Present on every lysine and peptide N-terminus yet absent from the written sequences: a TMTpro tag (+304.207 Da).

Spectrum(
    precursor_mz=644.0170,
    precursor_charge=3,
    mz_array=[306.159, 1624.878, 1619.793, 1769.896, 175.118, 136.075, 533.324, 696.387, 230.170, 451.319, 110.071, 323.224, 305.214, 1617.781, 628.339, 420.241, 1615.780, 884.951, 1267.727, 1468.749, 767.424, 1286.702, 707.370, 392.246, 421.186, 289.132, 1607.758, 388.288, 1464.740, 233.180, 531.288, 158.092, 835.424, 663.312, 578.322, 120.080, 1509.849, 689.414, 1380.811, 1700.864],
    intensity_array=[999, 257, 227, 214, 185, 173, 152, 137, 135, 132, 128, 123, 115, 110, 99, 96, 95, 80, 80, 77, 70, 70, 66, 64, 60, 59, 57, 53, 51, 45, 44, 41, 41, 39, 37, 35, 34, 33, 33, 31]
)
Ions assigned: 175.118 y1 +R; 306.159 y2 +M; 421.186 y3 +D; 663.312 y5 +LE; 392.246 b1 +S; 578.322 b2 +W; 707.370 b3 +E; 835.424 b4 +Q; 1267.727 b5 +K; 1380.811 b6 +L; 1509.849 b7 +E; 1624.878 b8 +D; 158.092 y1-NH3; 289.132 y2-NH3; 305.214 tag ion
Top candidate: SWEQKLEDMR - 0.99
Theoretical neutral mass: 1929.0275 Da
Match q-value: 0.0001
Protein match: Hsp90 co-chaperone Cdc37 (Cdc37, Q61081)
Protein positions: 98-107
Species: Mus musculus
Neutral mass: 1929.029 Da
Stretches of unproven order: none

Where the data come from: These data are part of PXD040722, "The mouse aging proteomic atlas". The origin of the sample is Mus musculus. Sample details: strain: C57BL/6J; genotype: wild type; mixed in run: ages 6, 15, 24 and 30 months. The digesting enzyme was trypsin. The mass spectrometer used for acquisition was Orbitrap Fusion Lumos.